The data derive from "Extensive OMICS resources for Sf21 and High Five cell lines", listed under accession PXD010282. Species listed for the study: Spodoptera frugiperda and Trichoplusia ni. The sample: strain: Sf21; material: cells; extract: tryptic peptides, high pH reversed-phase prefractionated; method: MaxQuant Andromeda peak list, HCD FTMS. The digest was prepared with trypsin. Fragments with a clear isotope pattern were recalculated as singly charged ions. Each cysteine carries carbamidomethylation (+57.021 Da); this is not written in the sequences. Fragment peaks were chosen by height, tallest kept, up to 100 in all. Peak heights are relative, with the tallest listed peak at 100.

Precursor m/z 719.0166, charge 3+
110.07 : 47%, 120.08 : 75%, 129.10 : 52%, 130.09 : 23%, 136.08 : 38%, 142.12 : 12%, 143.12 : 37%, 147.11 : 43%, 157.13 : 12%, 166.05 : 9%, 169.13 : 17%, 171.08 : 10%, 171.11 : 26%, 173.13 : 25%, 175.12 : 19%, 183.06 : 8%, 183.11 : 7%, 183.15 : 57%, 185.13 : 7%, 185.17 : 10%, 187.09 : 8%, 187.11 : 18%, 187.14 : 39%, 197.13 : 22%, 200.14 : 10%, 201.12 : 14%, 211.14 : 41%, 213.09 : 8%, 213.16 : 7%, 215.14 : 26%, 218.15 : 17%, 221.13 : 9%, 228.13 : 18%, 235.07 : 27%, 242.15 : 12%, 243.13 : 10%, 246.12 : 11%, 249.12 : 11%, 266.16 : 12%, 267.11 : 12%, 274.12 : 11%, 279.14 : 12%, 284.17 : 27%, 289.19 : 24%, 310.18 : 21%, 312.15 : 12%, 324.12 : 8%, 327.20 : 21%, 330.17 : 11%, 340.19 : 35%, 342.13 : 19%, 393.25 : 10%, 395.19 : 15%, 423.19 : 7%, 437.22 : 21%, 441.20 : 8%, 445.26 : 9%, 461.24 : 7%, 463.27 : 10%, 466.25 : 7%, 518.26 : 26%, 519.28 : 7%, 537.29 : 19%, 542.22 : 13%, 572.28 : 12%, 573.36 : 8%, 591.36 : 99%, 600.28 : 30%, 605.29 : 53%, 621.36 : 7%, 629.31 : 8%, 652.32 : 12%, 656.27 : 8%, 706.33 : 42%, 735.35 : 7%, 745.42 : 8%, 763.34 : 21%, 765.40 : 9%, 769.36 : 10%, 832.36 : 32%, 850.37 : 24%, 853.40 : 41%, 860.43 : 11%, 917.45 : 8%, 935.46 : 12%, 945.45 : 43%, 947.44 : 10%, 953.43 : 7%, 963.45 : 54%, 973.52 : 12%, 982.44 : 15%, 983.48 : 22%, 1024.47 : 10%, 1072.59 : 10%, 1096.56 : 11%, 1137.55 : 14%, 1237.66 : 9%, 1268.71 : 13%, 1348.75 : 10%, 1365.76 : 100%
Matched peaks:
147.11 y(1) +K
218.15 y(2) +A
289.19 y(3) +A
461.24 y(5) +GD
605.29 y(7) +SG
706.33 y(8) +T
853.40 y(9) +F
982.44 y(10) +E
171.11 b(2) +AV
437.22 b(4) +EH
600.28 b(5) +Y
763.34 b(6) +Y
850.37 b(7) +S
963.45 b(8) +L
129.10 y(1)-H2O
130.09 y(1)-NH3
200.14 y(2)-H2O
201.12 y(2)-NH3
832.36 b(7)-H2O
945.45 b(8)-H2O
143.12 a(2)
572.28 a(5)
735.35 a(6)
935.46 a(8)
340.19 int PLE
110.07 Imm-H
120.08 Imm-F
136.08 Imm-Y
Interpretation: AVEHYYSLPLEFTSGGDAAK
Match probability: 99%
Mods: none | Elemental formula: C98H143N23O32 | Share of listed intensity explained: 42% | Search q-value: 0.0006 | Protein: Sedoheptulokinase (LOC118272031, A0A2H1WYY6) | Residues: 432-451